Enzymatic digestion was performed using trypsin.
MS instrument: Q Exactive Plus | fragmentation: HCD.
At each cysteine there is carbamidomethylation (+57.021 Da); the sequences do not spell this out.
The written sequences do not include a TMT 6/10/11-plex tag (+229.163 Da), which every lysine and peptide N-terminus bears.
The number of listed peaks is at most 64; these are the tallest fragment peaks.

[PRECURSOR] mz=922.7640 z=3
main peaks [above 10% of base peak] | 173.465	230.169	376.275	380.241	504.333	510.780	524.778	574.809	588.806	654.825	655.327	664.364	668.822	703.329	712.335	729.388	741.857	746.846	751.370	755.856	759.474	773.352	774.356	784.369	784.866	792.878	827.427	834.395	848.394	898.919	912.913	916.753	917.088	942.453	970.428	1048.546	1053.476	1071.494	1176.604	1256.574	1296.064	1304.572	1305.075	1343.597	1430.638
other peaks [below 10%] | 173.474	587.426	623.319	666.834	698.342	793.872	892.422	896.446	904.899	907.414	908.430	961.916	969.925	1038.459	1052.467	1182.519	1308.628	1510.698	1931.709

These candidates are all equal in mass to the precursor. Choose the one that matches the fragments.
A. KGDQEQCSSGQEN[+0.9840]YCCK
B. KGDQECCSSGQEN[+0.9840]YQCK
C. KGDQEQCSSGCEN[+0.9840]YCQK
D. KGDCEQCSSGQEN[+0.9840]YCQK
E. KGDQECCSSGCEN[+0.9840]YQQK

Select D (KGDCEQCSSGQEN[+0.9840]YCQK). Matches among the b and y ions: 4 for A, 21 for B, 12 for C, 24 for D and 15 for E.

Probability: 99%
Identified fragments:
827.427,y4
942.453,y5
970.428,b13(2+)
664.364,y3
380.241,b3(2+)
917.088,precursor-17(3+)
848.394,b11(2+)
912.913,b12(2+)
588.806,b6(2+)
376.275,y1
1071.494,y6
504.333,y2
668.822,b7(2+)
784.866,b10(2+) M+1
230.169,tag ion
916.753,precursor-18(3+)
524.778,b5(2+)
712.335,b8(2+)
755.856,b9(2+)
784.369,b10(2+)
746.846,b9-18(2+)
759.474,b3
1430.638,y10
1256.574,y8
1343.597,y9
1176.604,b6
1048.546,b5
1053.476,y6-18
703.329,b8-18(2+)
961.916,b13-17(2+)
587.426,b1
1182.519,y7-17
1510.698,b9